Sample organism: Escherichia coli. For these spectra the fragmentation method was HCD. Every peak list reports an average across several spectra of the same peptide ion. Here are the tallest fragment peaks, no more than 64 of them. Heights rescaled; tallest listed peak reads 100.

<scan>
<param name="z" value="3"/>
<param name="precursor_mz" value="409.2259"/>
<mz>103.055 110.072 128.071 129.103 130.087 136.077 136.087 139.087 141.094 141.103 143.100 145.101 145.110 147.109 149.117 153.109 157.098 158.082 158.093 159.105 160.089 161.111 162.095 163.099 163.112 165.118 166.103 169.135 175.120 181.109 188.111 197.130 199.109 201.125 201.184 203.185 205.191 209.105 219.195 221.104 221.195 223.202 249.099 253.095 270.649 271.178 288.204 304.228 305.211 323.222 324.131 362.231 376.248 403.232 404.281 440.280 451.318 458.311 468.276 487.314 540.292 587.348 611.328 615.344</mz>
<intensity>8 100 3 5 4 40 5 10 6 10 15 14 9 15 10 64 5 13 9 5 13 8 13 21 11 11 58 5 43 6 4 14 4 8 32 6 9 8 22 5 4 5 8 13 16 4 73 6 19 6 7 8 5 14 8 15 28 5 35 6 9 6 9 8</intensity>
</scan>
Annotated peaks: 175.120 [y1+ +R] | 288.204 [y2+ +I] | 403.232 [y3+ +D] | 540.292 [y4+ +H] | 270.649 [y4++] | 611.328 [y5+ +A] | 468.276 [b1+ +[iTRAQ8plex]-Y] | 615.344 [b2+ +F] | 158.093 [y1-NH3+] | 271.178 [y2-NH3+] | 440.280 [a1+] | 587.348 [a2+] | 324.131 [int. AHD] | 110.072 [imm H] | 136.077 [imm Y] | 305.211 [cleaved tag]
Top candidate: [iTRAQ8plex]-YFAHDIR, 0.99
Theoretical neutral mass: 1224.6558 Da
Explained intensity: 42%
Order taken from the database: none